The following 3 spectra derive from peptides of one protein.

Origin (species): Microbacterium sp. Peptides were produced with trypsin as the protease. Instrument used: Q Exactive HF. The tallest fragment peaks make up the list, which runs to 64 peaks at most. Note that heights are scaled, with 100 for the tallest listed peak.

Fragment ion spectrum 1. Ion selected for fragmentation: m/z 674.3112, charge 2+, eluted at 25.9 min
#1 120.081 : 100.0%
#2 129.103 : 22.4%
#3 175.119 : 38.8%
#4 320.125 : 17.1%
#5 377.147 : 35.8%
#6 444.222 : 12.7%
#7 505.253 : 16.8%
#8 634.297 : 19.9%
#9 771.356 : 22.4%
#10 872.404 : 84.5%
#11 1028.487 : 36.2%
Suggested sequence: DGFGVTHEAAGMR - very high
Matched peaks: 120.08 (imm F); 175.12 (y1); 320.13 (b3); 377.15 (b4); 505.25 (y5); 634.30 (y6); 771.36 (y7); 872.40 (y8); 1028.49 (y10)

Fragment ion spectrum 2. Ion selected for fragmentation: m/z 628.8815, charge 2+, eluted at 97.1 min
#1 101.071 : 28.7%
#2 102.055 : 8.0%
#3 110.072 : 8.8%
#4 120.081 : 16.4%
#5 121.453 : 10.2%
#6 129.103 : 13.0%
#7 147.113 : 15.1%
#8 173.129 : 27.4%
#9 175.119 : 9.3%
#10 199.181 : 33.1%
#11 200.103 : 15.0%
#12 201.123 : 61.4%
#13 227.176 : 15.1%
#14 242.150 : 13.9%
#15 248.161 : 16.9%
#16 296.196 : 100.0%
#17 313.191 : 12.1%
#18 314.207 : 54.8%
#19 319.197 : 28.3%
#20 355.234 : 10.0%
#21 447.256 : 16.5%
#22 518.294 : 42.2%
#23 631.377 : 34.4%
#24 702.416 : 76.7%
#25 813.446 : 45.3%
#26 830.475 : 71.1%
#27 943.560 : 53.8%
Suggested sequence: LSLLQAIAQATK - very high
Matched peaks: 101.07 (imm Q); 129.10 (y1-H2O); 147.11 (y1); 173.13 (a2); 199.18 (LL-CO internal); 200.10 (QA internal); 201.12 (b2); 227.18 (LL internal); 242.15 (LQ internal); 248.16 (y2); 296.20 (b3-H2O); 314.21 (b3); 319.20 (y3); 355.23 (LLQ internal); 447.26 (y4); 518.29 (y5); 631.38 (y6); 702.42 (y7); 813.45 (y8-NH3); 830.48 (y8); 943.56 (y9)

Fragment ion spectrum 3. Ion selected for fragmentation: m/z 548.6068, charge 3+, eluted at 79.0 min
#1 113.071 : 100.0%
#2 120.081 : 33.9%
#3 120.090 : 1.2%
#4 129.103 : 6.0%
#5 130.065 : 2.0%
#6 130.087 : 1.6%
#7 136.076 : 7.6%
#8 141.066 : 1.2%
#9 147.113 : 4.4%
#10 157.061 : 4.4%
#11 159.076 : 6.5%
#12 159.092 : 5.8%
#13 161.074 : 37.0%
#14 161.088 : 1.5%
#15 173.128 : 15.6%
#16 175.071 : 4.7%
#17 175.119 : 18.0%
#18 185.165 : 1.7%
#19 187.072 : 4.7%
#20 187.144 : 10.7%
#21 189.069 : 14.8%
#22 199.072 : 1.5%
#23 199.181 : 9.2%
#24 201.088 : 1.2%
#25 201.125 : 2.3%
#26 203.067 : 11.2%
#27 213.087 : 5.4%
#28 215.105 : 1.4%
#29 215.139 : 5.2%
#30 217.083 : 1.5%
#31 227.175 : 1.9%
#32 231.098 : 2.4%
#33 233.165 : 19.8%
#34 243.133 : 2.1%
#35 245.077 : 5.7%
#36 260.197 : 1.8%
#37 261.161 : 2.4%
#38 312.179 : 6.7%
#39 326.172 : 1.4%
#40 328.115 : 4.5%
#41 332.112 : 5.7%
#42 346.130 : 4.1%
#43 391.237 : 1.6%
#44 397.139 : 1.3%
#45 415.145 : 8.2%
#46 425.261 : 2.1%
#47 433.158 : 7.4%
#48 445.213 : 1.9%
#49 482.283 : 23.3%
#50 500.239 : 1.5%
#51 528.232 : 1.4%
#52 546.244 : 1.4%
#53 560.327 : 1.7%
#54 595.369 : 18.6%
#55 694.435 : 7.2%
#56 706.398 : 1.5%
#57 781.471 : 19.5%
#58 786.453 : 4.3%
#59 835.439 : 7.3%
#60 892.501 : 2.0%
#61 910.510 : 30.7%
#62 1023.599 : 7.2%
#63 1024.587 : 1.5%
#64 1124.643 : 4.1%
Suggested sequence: GMSDETIESVLGLHR - very high
Matched peaks: 161.07 (a2); 175.12 (y1); 189.07 (b2); 312.18 (y2); 391.24 (y7^2); 425.26 (y3); 433.16 (SDET internal); 482.28 (y4); 595.37 (y5); 694.44 (y6); 781.47 (y7); 892.50 (y8-H2O); 910.51 (y8); 1023.60 (y9); 1124.64 (y10)

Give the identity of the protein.
Helix-turn-helix domain-containing protein (NMQ05_12465, A0ACD4B2Q4, Microbacterium maritypicum).

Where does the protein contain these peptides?
LSLLQAIAQATK (52-63), GMSDETIESVLGLHR (107-121), DGFGVTHEAAGMR (291-303).

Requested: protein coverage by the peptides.
They cover 8% of the protein, 40 of its 480 residues.